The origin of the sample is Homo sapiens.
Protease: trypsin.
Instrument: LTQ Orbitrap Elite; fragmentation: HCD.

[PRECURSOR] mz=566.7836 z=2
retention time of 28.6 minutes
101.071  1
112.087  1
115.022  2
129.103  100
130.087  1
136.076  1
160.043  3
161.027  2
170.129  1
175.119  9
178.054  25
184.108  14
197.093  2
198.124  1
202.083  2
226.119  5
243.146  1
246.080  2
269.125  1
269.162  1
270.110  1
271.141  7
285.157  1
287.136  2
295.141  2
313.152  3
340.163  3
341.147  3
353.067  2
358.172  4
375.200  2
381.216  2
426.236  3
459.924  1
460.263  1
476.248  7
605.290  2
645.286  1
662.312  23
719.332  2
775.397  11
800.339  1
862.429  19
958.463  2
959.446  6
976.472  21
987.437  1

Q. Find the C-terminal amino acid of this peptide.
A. R, arginine.

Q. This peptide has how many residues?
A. Its length is 10 residues.

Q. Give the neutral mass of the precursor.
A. Taking the proton mass 1.00728 off the m/z and then multiplying by 2 gives 1131.553 Da.

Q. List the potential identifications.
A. [Carbamidomethyl]-VNSLGETAER
Confidence in the match: highly likely
Runners-up: none close

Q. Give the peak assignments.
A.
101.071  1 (?)
112.087  1 (imm(R-NH3))
115.022  2 (?)
129.103  100 (a_1)
130.087  1 (?)
136.076  1 (?)
160.043  3 (?)
161.027  2 (?)
170.129  1 (?)
175.119  9 (y_1)
178.054  25 (?)
184.108  14 (?)
197.093  2 (?)
198.124  1 (?)
202.083  2 (int(NS))
226.119  5 (?)
243.146  1 (a_2)
246.080  2 (?)
269.125  1 (?)
269.162  1 (?)
270.110  1 (?)
271.141  7 (b_2)
285.157  1 (?)
287.136  2 (y_2-NH3)
295.141  2 (?)
313.152  3 (?)
340.163  3 (b_3-H2O)
341.147  3 (b_3-NH3)
353.067  2 (?)
358.172  4 (b_3)
375.200  2 (y_3)
381.216  2 (?)
426.236  3 (?)
459.924  1 (?)
460.263  1 (?)
476.248  7 (y_4)
605.290  2 (y_5)
645.286  1 (y_6-NH3)
662.312  23 (y_6)
719.332  2 (?)
775.397  11 (y_7)
800.339  1 (?)
862.429  19 (y_8)
958.463  2 (?)
959.446  6 (y_9-NH3)
976.472  21 (y_9)
987.437  1 (?)

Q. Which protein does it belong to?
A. Spectrin alpha chain, non-erythrocytic 1 (SPTAN1, Q13813), residues 1289 to 1298.

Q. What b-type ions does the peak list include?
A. b2 and b3.

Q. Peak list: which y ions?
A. y1, y3, y4, y5, y6, y7, y8 and y9.